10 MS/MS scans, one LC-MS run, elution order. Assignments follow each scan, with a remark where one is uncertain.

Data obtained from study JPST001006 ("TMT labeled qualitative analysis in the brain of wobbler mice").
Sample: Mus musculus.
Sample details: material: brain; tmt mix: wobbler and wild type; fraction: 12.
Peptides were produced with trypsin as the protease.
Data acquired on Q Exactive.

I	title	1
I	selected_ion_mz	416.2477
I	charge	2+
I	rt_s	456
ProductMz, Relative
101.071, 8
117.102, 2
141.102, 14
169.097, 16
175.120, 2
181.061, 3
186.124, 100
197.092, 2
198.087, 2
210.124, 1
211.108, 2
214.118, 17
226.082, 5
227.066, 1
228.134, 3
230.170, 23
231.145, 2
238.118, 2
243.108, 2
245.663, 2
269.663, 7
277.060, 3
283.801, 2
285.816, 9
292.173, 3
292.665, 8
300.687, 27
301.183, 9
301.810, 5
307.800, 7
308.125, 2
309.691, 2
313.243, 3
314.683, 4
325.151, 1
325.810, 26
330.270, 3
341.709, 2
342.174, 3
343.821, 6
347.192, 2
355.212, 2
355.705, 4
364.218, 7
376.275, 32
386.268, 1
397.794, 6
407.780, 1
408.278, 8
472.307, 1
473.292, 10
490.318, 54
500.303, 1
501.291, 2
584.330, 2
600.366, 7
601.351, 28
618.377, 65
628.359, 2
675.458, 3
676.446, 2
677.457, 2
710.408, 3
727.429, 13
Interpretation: no confident match

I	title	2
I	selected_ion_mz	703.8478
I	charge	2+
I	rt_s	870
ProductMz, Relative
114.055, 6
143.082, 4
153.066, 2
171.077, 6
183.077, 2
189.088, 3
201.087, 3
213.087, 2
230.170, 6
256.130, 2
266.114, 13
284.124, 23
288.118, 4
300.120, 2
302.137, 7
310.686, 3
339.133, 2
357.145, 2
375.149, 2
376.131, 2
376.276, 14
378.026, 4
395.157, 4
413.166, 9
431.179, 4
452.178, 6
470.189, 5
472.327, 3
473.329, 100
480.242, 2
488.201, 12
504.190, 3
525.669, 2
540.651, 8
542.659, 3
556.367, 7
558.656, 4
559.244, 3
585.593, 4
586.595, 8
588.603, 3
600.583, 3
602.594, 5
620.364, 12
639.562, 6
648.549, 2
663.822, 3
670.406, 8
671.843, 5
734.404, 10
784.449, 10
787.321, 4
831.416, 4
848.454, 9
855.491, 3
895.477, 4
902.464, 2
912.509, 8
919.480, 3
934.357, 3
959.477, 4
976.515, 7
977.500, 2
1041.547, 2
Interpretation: [+42.0106]-ASTEGANNM[+15.9949]PK[+229.1629]
Match confidence: good, 90%
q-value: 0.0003 | Taxon: Mus musculus
Annotated peaks:
y2: 473.329
b3-H2O: 284.124
y1: 376.276
b5: 488.201
y3: 620.364
y4: 734.404
y5-CH4SO: 784.449
y5: 848.454
b4-H2O: 413.166
y7-CH4SO: 912.509
y4-CH4SO: 670.406
y7: 976.515
y3-CH4SO: 556.367
b3: 302.137
internal ST-H2O: 171.077
intact tag: 230.170
b1: 114.055
b5-H2O: 470.189
prec-CH4SO++: 671.843
internal TEG: 288.118
y5-NH3: 831.416
y7-NH3: 959.477
b4: 431.179
b8: 787.321
b9: 934.357
b6: 559.244
b2: 201.087
y6-CH4SO: 855.491
y6: 919.480
internal ST: 189.088
internal NNM[+15.9949]: 376.131
y7-NH3++: 480.242
b2-H2O: 183.077
y6-NH3: 902.464
internal STEG: 375.149

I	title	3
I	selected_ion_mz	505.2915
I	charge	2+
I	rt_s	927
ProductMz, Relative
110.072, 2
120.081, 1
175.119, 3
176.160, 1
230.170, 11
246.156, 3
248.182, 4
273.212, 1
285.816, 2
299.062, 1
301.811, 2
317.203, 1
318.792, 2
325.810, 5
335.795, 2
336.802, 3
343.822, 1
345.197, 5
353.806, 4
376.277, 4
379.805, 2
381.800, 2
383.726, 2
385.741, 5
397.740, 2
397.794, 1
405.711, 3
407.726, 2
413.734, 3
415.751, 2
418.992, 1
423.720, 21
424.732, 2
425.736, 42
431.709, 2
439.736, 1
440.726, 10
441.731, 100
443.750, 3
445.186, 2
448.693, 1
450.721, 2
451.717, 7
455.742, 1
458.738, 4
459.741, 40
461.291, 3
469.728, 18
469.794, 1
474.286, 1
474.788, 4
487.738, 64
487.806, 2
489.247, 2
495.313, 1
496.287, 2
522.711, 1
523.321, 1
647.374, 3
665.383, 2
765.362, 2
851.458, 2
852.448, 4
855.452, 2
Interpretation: unidentified

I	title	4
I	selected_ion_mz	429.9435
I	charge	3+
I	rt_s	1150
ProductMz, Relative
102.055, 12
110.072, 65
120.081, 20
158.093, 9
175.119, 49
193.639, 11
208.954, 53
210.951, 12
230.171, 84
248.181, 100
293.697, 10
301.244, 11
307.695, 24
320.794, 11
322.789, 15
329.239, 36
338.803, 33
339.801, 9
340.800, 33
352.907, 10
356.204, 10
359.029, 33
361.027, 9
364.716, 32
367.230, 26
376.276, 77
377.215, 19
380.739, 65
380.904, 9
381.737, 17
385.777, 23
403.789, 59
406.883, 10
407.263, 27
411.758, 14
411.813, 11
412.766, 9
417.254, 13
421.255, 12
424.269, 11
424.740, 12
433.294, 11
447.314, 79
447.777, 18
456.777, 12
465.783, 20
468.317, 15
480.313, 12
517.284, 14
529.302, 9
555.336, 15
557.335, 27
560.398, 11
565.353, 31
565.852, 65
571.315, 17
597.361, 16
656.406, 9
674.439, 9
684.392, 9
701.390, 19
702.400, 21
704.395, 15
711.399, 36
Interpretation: [+229.1629]-RVENIAK[+229.1629]
Match confidence: good, 95%
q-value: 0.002 | Taxon: Mus musculus
Annotated peaks:
intact tag: 230.171
y2: 447.314
y1: 376.276
b4-NH3: 711.399
b4++: 364.716
b3++: 307.695
b6-H2O++: 447.777
b3-NH3: 597.361
b2-NH3: 468.317
immonium E: 102.055
b5++: 421.255
b6++: 456.777
b1++: 193.639
y3: 560.398
prec-NH3+++: 424.269
b4-NH3++: 356.204
y4: 674.439

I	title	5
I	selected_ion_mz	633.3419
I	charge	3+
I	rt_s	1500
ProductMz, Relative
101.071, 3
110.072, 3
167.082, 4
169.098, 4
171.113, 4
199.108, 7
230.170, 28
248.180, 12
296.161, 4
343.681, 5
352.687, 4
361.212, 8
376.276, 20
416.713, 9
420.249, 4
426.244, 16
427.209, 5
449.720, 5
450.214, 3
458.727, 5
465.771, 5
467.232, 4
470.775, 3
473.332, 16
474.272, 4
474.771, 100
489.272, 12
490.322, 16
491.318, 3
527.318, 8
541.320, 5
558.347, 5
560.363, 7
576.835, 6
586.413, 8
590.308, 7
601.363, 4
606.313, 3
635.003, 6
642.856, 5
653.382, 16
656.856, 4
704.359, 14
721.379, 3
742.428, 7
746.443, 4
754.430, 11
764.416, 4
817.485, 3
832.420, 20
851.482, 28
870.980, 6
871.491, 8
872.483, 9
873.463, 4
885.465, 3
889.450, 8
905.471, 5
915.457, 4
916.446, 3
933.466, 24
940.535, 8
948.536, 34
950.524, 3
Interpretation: unknown

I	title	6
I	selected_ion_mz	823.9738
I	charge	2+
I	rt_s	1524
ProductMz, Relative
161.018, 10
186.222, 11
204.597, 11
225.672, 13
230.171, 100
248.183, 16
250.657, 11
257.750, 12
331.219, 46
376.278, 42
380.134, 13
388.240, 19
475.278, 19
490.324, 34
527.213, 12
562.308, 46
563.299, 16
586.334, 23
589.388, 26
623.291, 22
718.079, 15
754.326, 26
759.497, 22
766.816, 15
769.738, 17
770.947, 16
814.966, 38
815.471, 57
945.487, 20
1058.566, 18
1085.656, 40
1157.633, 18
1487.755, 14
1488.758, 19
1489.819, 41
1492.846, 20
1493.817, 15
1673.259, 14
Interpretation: [+229.1629]-TGSSPTQGIVNK[+229.1629]
Match confidence: firm, 99%
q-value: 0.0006 | Taxon: Mus musculus
Annotated peaks:
intact tag: 230.171
prec-NH3++: 815.471
b4: 562.308
b1: 331.219
y1: 376.278
y8: 1085.656
prec-H2O++: 814.966
y2: 490.324
y3: 589.388
y5: 759.497
b8: 945.487
b2: 388.240
b3: 475.278
b10: 1157.633
b9: 1058.566

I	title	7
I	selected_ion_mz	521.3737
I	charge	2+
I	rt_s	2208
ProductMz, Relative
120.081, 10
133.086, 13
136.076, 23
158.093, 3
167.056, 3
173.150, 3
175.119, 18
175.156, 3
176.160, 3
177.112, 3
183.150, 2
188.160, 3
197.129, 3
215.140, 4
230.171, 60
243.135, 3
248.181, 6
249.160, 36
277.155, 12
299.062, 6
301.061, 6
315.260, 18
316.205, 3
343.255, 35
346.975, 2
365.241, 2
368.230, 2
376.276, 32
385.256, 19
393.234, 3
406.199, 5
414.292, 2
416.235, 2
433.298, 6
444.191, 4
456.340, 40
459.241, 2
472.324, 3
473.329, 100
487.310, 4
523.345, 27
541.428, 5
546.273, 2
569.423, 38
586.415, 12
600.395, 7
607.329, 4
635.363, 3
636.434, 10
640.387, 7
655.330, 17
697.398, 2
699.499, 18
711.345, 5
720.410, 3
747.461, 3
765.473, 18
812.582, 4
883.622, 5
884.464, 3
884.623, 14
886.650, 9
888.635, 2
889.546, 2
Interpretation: unidentified

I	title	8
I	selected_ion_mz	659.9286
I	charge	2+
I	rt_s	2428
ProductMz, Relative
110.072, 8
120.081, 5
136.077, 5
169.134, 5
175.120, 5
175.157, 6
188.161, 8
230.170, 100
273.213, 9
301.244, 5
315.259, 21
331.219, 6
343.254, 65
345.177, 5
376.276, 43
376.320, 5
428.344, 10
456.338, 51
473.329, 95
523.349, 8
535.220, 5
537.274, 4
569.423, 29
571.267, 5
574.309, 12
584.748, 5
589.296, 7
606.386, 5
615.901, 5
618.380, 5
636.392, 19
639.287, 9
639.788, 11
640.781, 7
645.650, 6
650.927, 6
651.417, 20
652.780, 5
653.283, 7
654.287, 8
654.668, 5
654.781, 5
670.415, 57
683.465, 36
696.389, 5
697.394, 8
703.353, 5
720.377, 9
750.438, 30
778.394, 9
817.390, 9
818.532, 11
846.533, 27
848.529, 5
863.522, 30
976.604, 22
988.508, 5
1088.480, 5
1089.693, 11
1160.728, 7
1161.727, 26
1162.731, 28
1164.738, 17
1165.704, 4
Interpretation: [+229.1629]-LILNYPK[+229.1629]
Match confidence: firm, 99%
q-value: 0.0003 | Taxon: Mus musculus
Annotated peaks:
intact tag: 230.170
y2: 473.329
b1: 343.254
b2: 456.338
y1: 376.276
b4: 683.465
y5: 863.522
y4: 750.438
b3: 569.423
b5: 846.533
y6: 976.604
a1: 315.259
prec-NH3++: 651.417
y3: 636.392
a5: 818.532
a2: 428.344
prec-H2O++: 650.927
y3-H2O: 618.380
immonium Y: 136.077

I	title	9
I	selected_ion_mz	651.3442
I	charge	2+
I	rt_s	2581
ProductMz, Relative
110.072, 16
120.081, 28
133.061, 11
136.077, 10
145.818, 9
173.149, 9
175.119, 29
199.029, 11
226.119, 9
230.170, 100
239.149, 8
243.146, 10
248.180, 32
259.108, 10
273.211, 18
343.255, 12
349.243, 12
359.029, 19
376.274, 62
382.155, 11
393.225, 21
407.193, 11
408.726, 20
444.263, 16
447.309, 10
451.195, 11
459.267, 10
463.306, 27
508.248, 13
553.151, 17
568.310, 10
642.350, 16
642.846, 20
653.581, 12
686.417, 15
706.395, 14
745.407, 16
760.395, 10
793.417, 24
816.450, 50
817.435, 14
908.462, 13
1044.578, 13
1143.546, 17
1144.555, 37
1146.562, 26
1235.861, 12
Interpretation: none found

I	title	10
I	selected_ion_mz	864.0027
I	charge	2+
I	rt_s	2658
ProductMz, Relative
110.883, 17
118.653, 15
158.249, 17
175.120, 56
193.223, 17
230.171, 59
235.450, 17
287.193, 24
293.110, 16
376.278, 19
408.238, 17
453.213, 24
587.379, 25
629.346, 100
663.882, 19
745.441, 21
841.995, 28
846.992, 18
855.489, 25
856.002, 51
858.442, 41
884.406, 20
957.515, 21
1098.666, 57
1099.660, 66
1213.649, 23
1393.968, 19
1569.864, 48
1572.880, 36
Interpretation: [+229.1629]-GLNDTQVQQLLLR
Match confidence: firm, 99%
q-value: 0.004 | Taxon: Mus musculus
Annotated peaks:
b4: 629.346
intact tag: 230.171
y9: 1098.666
y1: 175.120
b6: 858.442
prec-NH3++: 855.489
b1: 287.193
b9: 1213.649
b7: 957.515